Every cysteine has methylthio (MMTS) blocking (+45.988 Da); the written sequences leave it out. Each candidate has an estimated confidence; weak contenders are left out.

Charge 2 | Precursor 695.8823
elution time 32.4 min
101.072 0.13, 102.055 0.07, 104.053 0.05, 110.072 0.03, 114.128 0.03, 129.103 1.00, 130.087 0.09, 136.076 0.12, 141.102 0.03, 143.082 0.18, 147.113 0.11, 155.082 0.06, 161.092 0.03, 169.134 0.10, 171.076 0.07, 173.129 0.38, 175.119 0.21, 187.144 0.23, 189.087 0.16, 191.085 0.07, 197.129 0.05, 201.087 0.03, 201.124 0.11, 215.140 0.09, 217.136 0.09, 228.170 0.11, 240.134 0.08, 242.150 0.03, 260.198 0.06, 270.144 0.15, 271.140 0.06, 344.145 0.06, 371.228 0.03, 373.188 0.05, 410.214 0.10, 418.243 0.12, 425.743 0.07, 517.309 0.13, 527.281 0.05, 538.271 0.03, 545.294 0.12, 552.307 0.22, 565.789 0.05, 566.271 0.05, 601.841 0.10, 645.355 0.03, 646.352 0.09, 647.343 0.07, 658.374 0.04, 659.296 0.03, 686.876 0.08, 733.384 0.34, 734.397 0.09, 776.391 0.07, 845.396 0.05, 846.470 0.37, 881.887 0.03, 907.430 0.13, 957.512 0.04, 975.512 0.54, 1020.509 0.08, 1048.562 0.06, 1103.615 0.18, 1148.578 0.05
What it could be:
  TSVKELSEVGSVR (99%)
Mass error: +2.7 ppm | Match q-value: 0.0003 | From protein: Plectin (Plec, Q9QXS1) | Position in protein: 3480-3492 | Organism: Mus musculus
Explained peaks:
102.055	imm E
161.092	a(2)
171.076	b(2)-18
173.129	int(LS-28)
175.119	y(1)
189.087	b(2)
201.124	int(LS)
228.170	int(VK)
270.144	b(3)-18
371.228	int(KEL)
418.243	y(4)
517.309	y(5)
527.281	b(5)-18
545.294	b(5)
552.307	y(10)^2+
601.841	y(11)^2+
645.355	y(12)^2+
646.352	y(6)
658.374	b(6)
686.876	p-18^2+
733.384	y(7)
846.470	y(8)
975.512	y(9)
1103.615	y(10)

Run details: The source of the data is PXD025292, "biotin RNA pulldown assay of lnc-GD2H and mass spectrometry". Taxon: Mus musculus. Recorded for this sample: strain: C2C12; material: myoblast cell protein extract; treatment: biotinylated lnc-GD2H RNA pulldown; extract: streptavidin RNA pulldown, excised gel band. Enzyme used for proteolysis: trypsin. For these measurements the instrument was Q Exactive.